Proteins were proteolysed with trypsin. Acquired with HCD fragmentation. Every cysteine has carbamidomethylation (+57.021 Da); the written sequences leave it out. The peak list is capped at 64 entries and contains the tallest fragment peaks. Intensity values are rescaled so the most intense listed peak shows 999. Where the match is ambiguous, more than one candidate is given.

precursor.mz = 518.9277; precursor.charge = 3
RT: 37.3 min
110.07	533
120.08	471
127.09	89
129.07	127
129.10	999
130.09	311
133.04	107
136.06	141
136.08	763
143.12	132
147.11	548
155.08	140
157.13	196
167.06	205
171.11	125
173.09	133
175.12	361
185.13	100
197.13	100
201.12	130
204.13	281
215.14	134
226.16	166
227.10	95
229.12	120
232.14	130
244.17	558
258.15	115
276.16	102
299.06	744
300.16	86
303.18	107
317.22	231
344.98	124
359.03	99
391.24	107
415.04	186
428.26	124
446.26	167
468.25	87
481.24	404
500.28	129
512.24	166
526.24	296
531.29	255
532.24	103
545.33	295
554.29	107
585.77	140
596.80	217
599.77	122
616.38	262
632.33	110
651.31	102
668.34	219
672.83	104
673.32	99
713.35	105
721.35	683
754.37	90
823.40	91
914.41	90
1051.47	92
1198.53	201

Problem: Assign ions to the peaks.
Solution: 129.10 -> y1-H2O, 721.35 -> y11²⁺, 244.17 -> y2, 147.11 -> y1, 110.07 -> imm H, 120.08 -> imm F, 481.24 -> y11³⁺, 130.09 -> y1-NH3, 226.16 -> y2-H2O, 391.24 -> y3, 133.04 -> imm C(cam), 672.83 -> y10²⁺, 754.37 -> b6

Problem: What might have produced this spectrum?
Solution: LPEREEICHFPK (very high, 99%)